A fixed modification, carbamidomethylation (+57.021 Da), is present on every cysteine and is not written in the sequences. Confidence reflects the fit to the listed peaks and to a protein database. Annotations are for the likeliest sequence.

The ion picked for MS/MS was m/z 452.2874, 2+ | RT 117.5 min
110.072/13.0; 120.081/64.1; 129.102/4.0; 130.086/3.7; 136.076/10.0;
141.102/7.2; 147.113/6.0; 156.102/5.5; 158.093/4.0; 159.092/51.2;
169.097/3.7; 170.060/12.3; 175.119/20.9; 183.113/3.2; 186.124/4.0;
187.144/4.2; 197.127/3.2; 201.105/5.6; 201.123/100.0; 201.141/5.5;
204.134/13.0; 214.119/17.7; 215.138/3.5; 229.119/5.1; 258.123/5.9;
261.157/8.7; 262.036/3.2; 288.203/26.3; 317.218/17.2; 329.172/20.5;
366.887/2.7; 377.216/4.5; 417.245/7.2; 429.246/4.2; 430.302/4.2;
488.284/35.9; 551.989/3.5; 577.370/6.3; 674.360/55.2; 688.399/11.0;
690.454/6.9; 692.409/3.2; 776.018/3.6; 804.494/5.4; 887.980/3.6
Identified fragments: y1+ at 147.113, y2+ at 204.134, y3+ at 317.218, y4+ at 430.302, y5+ at 577.370, y6+ at 690.454, y7+ at 804.494, b2+ at 214.119, y1-H2O+ at 129.102, y1-NH3+ at 130.086, a2+ at 186.124, internal NLFI at 488.284, immonium F at 120.081
Plausible peptides:
* VNLFILGK 0.99
Mods: none
Calculated mass: 902.5589 Da
Precursor mass error: +1.4 ppm
Cleavages seen: 7 of 7
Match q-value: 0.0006
Protein match: Rho GTPase-activating protein 5 (ARHGAP5, Q13017)
Protein's organism: Homo sapiens
Order not shown by the fragments: none

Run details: Organism of origin: Homo sapiens. The sample: material: tumor tissue; clinical group: adamantinomatous craniopharyngioma. For digestion, trypsin was used. Instrument = Q Exactive Plus; fragmentation = HCD.